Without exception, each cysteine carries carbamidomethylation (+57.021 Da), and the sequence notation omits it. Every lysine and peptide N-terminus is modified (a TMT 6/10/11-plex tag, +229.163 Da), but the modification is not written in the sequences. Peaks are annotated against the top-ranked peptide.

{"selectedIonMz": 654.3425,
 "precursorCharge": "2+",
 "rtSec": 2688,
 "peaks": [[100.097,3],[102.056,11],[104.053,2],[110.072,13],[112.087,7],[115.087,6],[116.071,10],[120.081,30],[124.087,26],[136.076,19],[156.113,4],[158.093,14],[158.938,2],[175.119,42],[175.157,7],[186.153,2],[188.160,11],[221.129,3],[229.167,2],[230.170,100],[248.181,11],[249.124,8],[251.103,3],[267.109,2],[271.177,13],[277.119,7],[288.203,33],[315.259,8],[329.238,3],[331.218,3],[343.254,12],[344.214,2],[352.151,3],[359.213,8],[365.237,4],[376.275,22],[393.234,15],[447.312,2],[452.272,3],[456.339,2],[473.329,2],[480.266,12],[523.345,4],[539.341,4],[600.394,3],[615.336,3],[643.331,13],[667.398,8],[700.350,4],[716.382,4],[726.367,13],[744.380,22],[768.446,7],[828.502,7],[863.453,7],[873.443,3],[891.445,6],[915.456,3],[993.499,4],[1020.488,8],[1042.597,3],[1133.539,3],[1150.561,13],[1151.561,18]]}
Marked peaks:
175.119	y1
288.203	y2
915.456	y7
393.234	b1
480.266	b2
643.331	b3
744.380	b4
891.445	b5
1020.488	b6
158.093	y1-17
271.177	y2-17
726.367	b4-18
873.443	b5-18
365.237	a1
452.272	a2
615.336	a3
716.382	a4
863.453	a5
352.151	internal-SYT
102.056	immonium E
112.087	immonium R-17
120.081	immonium F
136.076	immonium Y
230.170	tag ion
Possible identities:
1) YSYTFELR: 99%
PTMs: only the fixed ones; Cleavages seen: 7 of 7; Neutral mass: 1306.670 Da; Order not shown by the fragments: none

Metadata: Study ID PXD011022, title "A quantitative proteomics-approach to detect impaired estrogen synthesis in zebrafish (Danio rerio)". Organism: Danio rerio. Conditions of this sample: material: testis; time: 21 days exposure. Enzyme used for proteolysis: trypsin. Acquisition instrument: Q Exactive.